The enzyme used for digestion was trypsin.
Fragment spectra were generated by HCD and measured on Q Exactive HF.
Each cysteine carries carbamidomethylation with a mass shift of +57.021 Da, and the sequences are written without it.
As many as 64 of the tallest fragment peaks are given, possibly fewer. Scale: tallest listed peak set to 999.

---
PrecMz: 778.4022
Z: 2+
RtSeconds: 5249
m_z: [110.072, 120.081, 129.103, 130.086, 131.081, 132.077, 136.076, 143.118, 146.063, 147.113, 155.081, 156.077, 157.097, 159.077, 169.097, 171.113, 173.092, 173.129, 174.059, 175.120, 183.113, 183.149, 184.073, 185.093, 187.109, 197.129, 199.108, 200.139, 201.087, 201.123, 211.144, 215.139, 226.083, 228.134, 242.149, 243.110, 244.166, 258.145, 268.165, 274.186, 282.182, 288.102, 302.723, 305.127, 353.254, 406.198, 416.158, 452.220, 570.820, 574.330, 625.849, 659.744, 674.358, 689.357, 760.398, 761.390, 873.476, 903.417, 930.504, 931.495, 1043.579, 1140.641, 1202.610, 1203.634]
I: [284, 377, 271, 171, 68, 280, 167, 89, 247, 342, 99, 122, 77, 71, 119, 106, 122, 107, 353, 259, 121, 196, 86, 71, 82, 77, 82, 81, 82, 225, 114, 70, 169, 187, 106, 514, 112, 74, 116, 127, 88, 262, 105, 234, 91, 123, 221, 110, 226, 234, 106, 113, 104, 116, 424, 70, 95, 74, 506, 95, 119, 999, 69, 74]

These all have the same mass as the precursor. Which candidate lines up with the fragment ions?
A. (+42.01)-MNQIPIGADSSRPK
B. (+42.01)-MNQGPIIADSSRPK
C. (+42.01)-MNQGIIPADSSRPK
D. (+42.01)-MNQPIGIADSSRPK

Option D.

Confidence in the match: near certain
Peak annotations: 129.103: y1-H2O | 130.086: y1-NH3 | 143.118: IG-CO internal | 146.063: a1 | 147.113: y1 | 171.113: IG internal | 174.059: b1 | 183.149: PI-CO internal | 211.144: PI internal | 242.149: GIA internal | 243.110: NQ internal | 244.166: y2 | 268.165: PIG internal | 288.102: b2 | 416.158: b3 | 570.820: y11²⁺ | 574.330: y5 | 625.849: y12-H2O²⁺ | 689.357: y6 | 760.398: y7 | 873.476: y8 | 930.504: y9 | 1043.579: y10 | 1140.641: y11